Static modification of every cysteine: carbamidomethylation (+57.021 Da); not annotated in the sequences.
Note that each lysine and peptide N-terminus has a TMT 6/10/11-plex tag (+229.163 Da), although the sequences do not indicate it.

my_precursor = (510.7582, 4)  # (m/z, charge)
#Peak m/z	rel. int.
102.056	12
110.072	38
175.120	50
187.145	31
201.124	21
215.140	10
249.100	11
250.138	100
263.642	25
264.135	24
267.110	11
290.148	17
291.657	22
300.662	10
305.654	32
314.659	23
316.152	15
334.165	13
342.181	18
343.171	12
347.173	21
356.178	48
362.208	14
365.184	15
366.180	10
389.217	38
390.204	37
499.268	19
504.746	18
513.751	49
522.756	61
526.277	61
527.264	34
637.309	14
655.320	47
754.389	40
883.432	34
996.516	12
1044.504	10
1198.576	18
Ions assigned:
175.120	y1
290.148	y2
389.217	y3
526.277	y4
263.642	y4^2
655.320	y5
754.389	y6
883.432	y7
996.516	y8
1198.576	y10
390.204	b1
527.264	b2
264.135	b2^2
314.659	b3^2
365.184	b4^2
1044.504	b7
522.756	b7^2
637.309	y5-18
305.654	b3-18^2
356.178	b4-18^2
513.751	b7-18^2
362.208	a1
499.268	a2
187.145	int(TI-28)
201.124	int(IS)
215.140	int(TI)
249.100	int(EH-18)
267.110	int(EH)
316.152	int(ISD)
366.180	int(VEH)
102.056	imm E
110.072	imm H
Candidate peptides:
* CHTTISDIEVEHVDR (0.99)
Modifications: only the fixed ones
Chemical formula: C82[13C]4H139N24[15N]O30S
Theoretical neutral mass: 2038.9945 Da
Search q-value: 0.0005
Protein: Valine--tRNA ligase (valS, B8FVG4)
Position in protein: 184-198
Observed mass: 2039.004 Da
Cleavage: one end was not made by the enzyme
Order not shown by the fragments: S6-D7

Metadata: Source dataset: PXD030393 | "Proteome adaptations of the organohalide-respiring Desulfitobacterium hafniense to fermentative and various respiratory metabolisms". The biological material was derived from Desulfitobacterium hafniense DCB-2. Sample conditions: strain: DCB-2; material: cells; extract: OFF-Gel peptide fraction; fraction: 03. Cleaved with trypsin. The mass spectrometer used was Orbitrap Fusion Lumos, with HCD as the fragmentation method.